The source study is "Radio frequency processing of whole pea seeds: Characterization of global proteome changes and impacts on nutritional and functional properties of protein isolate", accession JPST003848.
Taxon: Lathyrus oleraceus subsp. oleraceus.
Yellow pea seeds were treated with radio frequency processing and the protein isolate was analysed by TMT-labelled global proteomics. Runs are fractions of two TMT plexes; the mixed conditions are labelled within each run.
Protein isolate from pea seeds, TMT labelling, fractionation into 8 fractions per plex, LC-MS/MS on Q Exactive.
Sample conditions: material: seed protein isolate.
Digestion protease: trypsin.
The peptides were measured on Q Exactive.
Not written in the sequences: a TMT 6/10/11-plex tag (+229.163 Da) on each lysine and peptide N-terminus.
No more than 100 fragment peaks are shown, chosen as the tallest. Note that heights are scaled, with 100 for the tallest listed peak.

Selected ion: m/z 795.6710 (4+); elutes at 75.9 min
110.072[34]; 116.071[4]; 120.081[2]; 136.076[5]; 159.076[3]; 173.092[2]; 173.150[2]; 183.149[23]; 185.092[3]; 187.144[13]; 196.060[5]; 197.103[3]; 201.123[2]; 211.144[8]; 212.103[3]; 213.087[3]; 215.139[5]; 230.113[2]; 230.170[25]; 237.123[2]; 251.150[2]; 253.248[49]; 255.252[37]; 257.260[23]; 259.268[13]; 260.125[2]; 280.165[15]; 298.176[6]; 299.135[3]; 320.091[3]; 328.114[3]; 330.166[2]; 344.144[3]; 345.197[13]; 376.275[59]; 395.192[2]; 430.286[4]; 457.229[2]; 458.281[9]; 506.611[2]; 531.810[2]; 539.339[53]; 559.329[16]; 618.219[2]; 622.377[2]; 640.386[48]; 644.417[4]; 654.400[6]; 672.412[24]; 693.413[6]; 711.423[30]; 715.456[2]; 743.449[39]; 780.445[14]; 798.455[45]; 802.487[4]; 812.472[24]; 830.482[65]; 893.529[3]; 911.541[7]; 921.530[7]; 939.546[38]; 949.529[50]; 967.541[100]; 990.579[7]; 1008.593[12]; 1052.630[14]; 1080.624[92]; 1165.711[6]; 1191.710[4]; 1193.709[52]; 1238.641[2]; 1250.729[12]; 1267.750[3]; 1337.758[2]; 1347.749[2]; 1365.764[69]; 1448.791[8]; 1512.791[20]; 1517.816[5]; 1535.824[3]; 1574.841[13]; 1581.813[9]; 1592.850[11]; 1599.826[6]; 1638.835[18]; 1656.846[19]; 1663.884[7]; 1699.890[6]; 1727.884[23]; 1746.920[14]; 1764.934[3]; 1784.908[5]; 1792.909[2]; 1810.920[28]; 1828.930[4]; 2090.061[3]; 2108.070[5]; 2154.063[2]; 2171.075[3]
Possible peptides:
1. DITLASHLIGDM[Oxidation]SGATIDDPLSATYK (near certain)
Error: +2.4 ppm
Matched intensity: 86%
Bond coverage: 24 of 25
Protein: Poly [ADP-ribose] polymerase (KIW84_074439, A0A9D4VTX5)
Taxon: Pisum sativum
Stretches of unproven order: none
Annotated peaks: 376.275: y1, 539.339: y2, 640.386: y3, 711.423: y4, 798.455: y5, 911.541: y6, 1008.593: y7, 1238.641: y9, 345.197: b1, 458.281: b2, 559.329: b3, 672.412: b4, 743.449: b5, 830.482: b6, 967.541: b7, 1080.624: b8, 1193.709: b9, 1250.729: b10, 1365.764: b11, 1512.791: b12, 1599.826: b13, 1656.846: b14, 1727.884: b15, 1828.930: b16, 622.377: y3-18, 693.413: y4-18, 780.445: y5-18, 893.529: y6-18, 990.579: y7-18, 654.400: b4-18, 812.472: b6-18, 949.529: b7-18, 531.810: b8-18(2+), 1347.749: b11-18, 1448.791: b12-64, 1535.824: b13-64, 1581.813: b13-18, 1592.850: b14-64, 1638.835: b14-18, 1663.884: b15-64, 1764.934: b16-64, 1810.920: b16-18, 2108.070: b19-64, 2154.063: b19-18, 430.286: a2, 644.417: a4, 715.456: a5, 802.487: a6, 939.546: a7, 1052.630: a8, 1165.711: a9, 1337.758: a11, 1699.890: a15, 159.076: int(AS), 173.092: int(AT), 183.149: int(PL-28), 185.092: int(DP-28), 187.144: int(IT-28), 201.123: int(LS), 211.144: int(PL), 212.103: int(GAT-18), 213.087: int(DP), 215.139: int(IT), 230.113: int(GAT), 251.150: int(HL), 260.125: int(SAT), 280.165: int(PLS-18), 298.176: int(PLS), 320.091: int(GDM[Oxidation]), 328.114: int(DDP), 330.166: int(TID), 344.144: int(IDD), 110.072: H immonium, 136.076: Y immonium, 230.170: whole tag